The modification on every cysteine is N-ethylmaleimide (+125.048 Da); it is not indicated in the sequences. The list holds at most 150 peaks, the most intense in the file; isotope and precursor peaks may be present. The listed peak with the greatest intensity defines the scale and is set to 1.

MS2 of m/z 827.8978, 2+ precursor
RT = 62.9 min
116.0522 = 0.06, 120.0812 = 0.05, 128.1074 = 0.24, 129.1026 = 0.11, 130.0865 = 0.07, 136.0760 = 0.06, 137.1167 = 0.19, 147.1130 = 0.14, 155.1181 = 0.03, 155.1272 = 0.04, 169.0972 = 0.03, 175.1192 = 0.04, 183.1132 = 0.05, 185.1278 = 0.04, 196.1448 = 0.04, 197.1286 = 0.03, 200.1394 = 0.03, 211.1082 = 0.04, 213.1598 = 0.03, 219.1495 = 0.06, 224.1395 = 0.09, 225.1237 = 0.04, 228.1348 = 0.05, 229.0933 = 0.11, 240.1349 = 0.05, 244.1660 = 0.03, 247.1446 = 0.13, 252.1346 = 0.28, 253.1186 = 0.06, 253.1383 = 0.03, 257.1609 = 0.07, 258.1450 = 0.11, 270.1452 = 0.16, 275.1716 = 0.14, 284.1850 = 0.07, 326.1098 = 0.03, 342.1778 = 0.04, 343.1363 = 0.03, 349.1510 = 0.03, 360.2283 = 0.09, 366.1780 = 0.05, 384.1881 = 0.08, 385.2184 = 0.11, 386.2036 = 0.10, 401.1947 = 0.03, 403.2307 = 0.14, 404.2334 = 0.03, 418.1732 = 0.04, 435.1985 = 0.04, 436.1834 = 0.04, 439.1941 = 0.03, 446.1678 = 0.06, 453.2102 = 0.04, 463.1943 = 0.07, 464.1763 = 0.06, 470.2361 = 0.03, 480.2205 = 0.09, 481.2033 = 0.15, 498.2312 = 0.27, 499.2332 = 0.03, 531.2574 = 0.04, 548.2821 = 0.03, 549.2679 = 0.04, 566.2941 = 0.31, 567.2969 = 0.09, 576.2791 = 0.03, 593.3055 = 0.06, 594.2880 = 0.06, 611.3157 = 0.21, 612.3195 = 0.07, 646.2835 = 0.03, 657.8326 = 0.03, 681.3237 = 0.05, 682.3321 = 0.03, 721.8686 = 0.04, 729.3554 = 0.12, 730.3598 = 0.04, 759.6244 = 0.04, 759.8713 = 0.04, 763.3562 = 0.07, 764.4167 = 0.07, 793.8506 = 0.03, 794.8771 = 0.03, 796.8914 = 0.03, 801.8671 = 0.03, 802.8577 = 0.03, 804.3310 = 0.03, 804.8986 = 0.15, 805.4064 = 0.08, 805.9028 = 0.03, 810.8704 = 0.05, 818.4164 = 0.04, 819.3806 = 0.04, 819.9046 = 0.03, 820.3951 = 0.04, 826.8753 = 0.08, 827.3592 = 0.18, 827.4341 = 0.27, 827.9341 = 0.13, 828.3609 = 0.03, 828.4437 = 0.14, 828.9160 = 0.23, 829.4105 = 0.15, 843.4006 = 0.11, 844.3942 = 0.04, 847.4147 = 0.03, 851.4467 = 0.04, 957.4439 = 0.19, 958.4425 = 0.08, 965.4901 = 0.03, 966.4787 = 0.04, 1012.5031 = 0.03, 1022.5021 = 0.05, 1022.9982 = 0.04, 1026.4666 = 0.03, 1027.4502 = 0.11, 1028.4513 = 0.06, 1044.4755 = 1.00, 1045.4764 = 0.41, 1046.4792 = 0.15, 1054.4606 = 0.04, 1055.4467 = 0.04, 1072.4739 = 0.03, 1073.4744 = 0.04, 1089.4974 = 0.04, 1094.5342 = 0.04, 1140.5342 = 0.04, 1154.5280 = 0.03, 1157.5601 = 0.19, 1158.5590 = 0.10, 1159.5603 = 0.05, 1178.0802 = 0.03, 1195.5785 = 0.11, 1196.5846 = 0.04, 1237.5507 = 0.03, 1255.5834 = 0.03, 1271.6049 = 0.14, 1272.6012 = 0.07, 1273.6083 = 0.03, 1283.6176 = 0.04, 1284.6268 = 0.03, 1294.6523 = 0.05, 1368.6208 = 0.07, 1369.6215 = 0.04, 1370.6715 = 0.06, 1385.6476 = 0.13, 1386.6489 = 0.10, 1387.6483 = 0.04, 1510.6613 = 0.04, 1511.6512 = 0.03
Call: unknown

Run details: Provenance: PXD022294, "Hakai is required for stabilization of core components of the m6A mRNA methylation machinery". The sample originates from Drosophila melanogaster. Sample details: strain: S2R+; material: cells; silac mix: Hakai knockdown (heavy) vs lacZ control knockdown (light), forward. Digestion protease: trypsin. Instrument used: Q Exactive Plus. Fragmentation used: HCD.